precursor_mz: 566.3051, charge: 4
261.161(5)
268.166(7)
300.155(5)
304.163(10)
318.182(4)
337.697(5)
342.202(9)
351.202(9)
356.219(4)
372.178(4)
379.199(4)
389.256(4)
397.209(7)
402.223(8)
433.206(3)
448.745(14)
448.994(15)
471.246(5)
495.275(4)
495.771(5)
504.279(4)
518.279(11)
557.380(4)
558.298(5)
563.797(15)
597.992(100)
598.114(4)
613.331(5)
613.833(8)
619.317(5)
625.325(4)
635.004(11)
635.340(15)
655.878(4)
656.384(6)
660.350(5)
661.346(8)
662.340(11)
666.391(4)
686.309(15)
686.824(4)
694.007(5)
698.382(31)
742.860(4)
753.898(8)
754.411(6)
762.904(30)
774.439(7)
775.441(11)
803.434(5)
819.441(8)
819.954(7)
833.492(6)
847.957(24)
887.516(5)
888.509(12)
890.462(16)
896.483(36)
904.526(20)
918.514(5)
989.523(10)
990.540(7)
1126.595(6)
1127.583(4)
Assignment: VEIEPGIEGLVHVSELKEER (confidence 99%)
Elemental formula: C99H164N26O34
Calculated monoisotopic mass: 2261.1903 Da
Precursor error: +0.4 ppm
Explained intensity: 58%
From protein: Small ribosomal subunit protein bS1 (rpsA, Q1D5U8)
Residues: 484-503
Measured neutral mass: 2261.191 Da
Order not fixed by the main ion series: V1-I3, G9-L10, L16-K17, E19-R20
Assignments: 304.163 = y2, 433.206 = y3, 337.697 = y5^2+, 803.434 = y6, 402.223 = y6^2+, 890.462 = y7, 989.523 = y8, 495.275 = y8^2+, 1126.595 = y9, 563.797 = y9^2+, 613.331 = y10^2+, 698.382 = y12^2+, 762.904 = y13^2+, 819.441 = y14^2+, 847.957 = y15^2+, 896.483 = y16^2+, 597.992 = y16^3+, 342.202 = b3, 471.246 = b4, 625.325 = b6, 656.384 = y5-H2O, 753.898 = y13-H2O^2+, 268.166 = int. PGI, 300.155 = int. GIE, 372.178 = int. EIE, 397.209 = int. IEPG, 613.833 = y10^2+ iso1

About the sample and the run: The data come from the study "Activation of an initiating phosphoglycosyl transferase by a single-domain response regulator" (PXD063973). The sample material stems from Myxococcus xanthus DK 1622. Cells grown exponentially in 1% CTT broth; whole-cell SLS lysis, trypsin digest and DIA, or biotin labelling, streptavidin pull-down and on-bead digest with DDA; nanoLC C18, Orbitrap Exploris 480, HCD. Recorded for this sample: strain: DK1622 background; material: cells. Proteins were cut into peptides with trypsin. Precursors were fragmented using HCD; instrument: Orbitrap Exploris 480.